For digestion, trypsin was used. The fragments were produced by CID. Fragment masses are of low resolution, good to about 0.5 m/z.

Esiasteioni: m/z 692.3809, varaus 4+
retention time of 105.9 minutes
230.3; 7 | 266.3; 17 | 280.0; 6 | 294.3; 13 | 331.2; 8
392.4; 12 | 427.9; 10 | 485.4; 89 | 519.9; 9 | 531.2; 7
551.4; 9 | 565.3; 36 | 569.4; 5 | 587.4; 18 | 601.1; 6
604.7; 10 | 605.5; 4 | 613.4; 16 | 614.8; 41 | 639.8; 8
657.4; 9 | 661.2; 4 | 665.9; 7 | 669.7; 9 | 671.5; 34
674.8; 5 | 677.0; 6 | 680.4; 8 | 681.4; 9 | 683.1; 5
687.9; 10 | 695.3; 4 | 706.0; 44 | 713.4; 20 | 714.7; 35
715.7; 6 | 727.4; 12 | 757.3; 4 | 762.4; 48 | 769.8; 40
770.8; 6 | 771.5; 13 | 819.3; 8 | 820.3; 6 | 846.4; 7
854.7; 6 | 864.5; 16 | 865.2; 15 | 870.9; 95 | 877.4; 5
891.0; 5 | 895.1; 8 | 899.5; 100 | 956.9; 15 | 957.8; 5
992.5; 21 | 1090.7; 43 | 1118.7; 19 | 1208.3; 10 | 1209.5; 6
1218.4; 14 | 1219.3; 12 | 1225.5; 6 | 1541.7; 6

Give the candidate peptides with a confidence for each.
[TMT6plex]-K[TMT6plex]PVADC[Carbamidomethyl]VISIPSFFTDAERR
Est. probability: 99%

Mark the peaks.
mz,ion
266.3,y4^2
294.3,b1^2
331.2,y2
392.4,b3^2
427.9,b4^2
485.4,b5^2
531.2,y4
565.3,b6^2 or y9^2
587.4,b1
604.7,y10-18^2 or y10-17^2
613.4,y10^2
614.8,b7^2
669.7,y11^2
671.5,b8^2
687.9,prec-18^4
695.3,y18^3
713.4,y12^2
714.7,b9^2
727.4,y19^3
762.4,b10-18^2
769.8,y13^2
771.5,b10^2
819.3,y14^2
854.7,b4
865.2,b19^3
877.4,y7-17
899.5,y15^2
956.9,y16^2
992.5,y17^2
1090.7,y19^2
1118.7,b16^2
1218.4,b18^2
1225.5,y10

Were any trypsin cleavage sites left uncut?
The number of missed sites is 1: after R19.

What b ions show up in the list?
b1, b3, b4, b5, b7, b8, b9, b10, b16, b18 and b19.